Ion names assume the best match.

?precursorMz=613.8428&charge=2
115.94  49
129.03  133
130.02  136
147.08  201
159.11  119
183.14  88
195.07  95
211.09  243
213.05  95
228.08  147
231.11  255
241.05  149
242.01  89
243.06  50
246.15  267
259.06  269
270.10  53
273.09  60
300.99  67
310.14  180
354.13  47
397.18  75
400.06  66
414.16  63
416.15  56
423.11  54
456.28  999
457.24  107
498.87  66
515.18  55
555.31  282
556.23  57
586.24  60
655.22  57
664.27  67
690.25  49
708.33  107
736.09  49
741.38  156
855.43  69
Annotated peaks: 147.08 -> y1 +K, 246.15 -> y2 +V, 456.28 -> y4 +PL, 555.31 -> y5 +V, 741.38 -> y6 +W, 855.43 -> y7 +N, 259.06 -> b2 +EE, 129.03 -> y1-H2O, 130.02 -> y1-NH3, 228.08 -> y2-H2O, 241.05 -> b2-H2O, 354.13 -> b3-H2O, 655.22 -> b5-NH3, 231.11 -> a2, 159.11 -> imm(W), 457.24 -> y4 M+1, 556.23 -> y5 M+1
Putative peptide: EELNWVPLVK, 99%
Modified residues: none
Intensity explained: 65%
Bonds covered: 7 of 9
Order taken from the database: P7-L8

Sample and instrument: The protease here was trypsin. Fragmentation type: HCD. Fragment m/z values are accurate only to about 0.5.